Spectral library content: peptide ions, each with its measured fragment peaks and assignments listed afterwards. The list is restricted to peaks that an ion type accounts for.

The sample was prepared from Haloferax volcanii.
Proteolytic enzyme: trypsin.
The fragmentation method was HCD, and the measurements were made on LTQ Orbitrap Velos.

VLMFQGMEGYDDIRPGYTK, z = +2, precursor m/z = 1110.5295
104.053 (14) [Imm-M]; 120.081 (27) [Imm-F]; 185.165 (57) [a2+]; 213.160 (100) [b2+]; 276.135 (19) [FQ internal]
333.157 (14) [FQG internal]; 344.201 (15) [b3+]; 407.175 (8) [MFQ internal]; 565.301 (28) [y5+]; 721.397 (12) [y6+]
834.483 (93) [y7+]; 949.496 (25) [y8+]; 1064.555 (10) [y9+]; 1156.535 (10) [b10+]; 1284.617 (24) [y11+]
1413.668 (15) [y12+]; 1601.721 (52) [y14+]; 1712.729 (16) [y15-NH3+]; 1729.775 (18) [y15+]
Estimated confidence: near certain

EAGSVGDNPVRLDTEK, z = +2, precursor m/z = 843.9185
102.055 (13) [a1+]; 117.066 (22) [GS-CO internal]; 127.050 (7) [GS-H2O internal]; 129.102 (24) [y1-H2O+]; 130.086 (28) [y1-NH3+]
145.061 (7) [GS internal]; 147.113 (34) [y1+]; 173.092 (39) [a2+]; 183.076 (47) [b2-H2O+]; 201.087 (31) [b2+]
212.103 (16) [NP internal]; 216.098 (7) [AGS internal]; 229.118 (6) [LD internal]; 258.109 (9) [b3+]; 258.145 (16) [y2-H2O+]
272.124 (11) [VGD internal]; 276.156 (6) [y2+]; 327.130 (61) [b4-H2O+]; 345.141 (19) [b4+]; 377.203 (23) [y3+]
426.201 (9) [b5-H2O+]; 492.229 (6) [y4+]; 581.344 (10) [PVRLD internal]; 605.320 (9) [y5+]; 715.367 (8) [y13++]
744.383 (7) [y6-NH3+]; 761.410 (16) [y6+]; 939.526 (10) [y8-H2O+]; 940.508 (12) [y8-NH3+]; 957.537 (62) [y8+]
1054.546 (16) [y9-NH3+]; 1071.579 (72) [y9+]; 1082.513 (7) [b11+]; 1186.607 (19) [y10+]; 1225.616 (11) [y11-H2O+]
1226.605 (15) [y11-NH3+]; 1243.626 (100) [y11+]; 1292.633 (7) [b13-H2O+]; 1310.632 (19) [b13+]; 1342.695 (20) [y12+]
1429.718 (9) [y13+]; 1486.739 (15) [y14+]
Estimated confidence: near certain

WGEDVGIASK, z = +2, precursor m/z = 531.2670
102.055 (7) [Imm-E]; 129.103 (15) [y1-H2O+]; 130.086 (9) [y1-NH3+]; 147.113 (19) [y1+]; 159.092 (100) [Imm-W]
234.145 (24) [y2+]; 272.122 (4) [DVG internal]; 302.100 (11) [GED internal]; 305.183 (39) [y3+]; 401.168 (4) [GEDV internal]
475.287 (22) [y5+]; 574.357 (8) [y6+]; 689.388 (7) [y7+]; 875.444 (10) [y9+]
Estimated confidence: near certain